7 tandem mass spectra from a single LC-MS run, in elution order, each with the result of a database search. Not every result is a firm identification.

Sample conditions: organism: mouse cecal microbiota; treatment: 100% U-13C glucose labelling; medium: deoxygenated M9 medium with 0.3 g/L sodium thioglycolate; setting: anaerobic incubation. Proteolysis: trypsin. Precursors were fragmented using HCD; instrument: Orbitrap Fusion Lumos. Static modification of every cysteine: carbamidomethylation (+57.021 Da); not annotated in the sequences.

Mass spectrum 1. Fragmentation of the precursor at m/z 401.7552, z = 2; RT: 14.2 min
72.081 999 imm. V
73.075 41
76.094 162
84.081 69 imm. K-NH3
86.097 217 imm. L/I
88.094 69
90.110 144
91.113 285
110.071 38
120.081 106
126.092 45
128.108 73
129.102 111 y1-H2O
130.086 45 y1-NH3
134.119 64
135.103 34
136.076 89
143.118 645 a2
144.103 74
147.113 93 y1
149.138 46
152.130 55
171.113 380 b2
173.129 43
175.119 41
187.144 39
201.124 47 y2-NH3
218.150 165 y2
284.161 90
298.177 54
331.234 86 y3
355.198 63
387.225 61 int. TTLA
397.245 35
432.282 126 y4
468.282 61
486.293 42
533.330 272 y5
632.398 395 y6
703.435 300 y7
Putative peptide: VAVTTLAK (near certain, 99%)
Precursor mass error: -0.2 ppm
Share of listed intensity explained: 69%
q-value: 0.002
Precursor neutral mass: 801.496 Da

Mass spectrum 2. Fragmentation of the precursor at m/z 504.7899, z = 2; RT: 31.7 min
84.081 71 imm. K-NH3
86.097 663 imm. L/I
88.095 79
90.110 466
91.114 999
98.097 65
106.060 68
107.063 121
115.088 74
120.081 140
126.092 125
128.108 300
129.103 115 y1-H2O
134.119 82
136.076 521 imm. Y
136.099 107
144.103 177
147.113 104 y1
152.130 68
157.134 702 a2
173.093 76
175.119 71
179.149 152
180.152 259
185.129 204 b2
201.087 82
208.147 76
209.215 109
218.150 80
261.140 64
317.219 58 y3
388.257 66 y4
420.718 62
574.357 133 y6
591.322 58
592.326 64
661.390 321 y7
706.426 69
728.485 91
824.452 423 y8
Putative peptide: ALYSSVAGLK (very likely, 95%)
Precursor mass error: +0.1 ppm
Share of listed intensity explained: 45%
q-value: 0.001
Precursor neutral mass: 1007.565 Da

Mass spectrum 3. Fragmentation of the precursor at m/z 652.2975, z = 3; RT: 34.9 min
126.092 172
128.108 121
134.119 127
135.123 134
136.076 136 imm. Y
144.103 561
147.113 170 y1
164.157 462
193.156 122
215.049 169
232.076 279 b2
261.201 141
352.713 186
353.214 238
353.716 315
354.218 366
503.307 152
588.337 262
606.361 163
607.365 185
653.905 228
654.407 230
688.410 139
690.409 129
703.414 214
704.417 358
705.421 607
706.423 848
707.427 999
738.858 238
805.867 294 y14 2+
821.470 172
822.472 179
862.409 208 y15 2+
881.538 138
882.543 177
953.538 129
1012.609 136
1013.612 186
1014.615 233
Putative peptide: ACLSCGATYHVEFNPTK (toss-up, 60%)
Precursor neutral mass: 1953.871 Da

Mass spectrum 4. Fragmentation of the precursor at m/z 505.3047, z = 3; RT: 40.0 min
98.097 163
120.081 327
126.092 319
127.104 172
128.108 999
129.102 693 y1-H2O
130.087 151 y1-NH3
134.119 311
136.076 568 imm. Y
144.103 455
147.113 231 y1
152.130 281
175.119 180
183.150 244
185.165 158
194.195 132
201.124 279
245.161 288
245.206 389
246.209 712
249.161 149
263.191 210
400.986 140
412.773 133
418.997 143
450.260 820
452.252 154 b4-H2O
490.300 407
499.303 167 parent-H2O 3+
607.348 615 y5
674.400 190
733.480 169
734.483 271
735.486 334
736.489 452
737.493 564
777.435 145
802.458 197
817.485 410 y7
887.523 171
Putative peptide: QEIVVKPIPSYIK (likely, 75%)
Precursor neutral mass: 1512.892 Da

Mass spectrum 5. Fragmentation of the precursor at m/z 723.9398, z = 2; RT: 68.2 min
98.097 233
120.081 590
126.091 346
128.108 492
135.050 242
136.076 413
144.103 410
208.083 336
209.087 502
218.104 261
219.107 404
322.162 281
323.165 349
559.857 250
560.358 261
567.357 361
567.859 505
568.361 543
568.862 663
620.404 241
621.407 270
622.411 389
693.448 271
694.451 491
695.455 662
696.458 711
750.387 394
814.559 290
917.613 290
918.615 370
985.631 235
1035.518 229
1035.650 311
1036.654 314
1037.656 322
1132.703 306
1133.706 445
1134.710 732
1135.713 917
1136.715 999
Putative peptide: unidentified
Precursor neutral mass: 1445.865 Da

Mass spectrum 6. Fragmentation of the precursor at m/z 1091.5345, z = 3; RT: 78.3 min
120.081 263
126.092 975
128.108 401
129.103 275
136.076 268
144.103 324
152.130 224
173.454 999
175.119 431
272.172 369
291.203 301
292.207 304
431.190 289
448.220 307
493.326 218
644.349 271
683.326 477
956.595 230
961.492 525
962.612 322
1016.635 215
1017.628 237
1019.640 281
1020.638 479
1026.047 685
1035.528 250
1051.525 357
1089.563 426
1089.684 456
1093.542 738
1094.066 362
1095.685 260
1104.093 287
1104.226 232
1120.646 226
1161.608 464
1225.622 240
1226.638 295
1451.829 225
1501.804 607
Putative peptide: unassigned
Precursor neutral mass: 3271.582 Da

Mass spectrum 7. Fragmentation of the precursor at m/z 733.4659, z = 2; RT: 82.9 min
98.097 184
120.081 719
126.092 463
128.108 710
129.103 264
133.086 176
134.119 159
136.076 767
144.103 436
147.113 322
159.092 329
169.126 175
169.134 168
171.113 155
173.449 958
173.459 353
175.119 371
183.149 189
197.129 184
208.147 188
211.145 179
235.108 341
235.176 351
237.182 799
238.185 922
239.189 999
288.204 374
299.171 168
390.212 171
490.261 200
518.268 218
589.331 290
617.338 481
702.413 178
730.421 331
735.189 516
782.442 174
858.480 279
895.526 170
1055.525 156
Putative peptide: no confident match
Precursor neutral mass: 1464.917 Da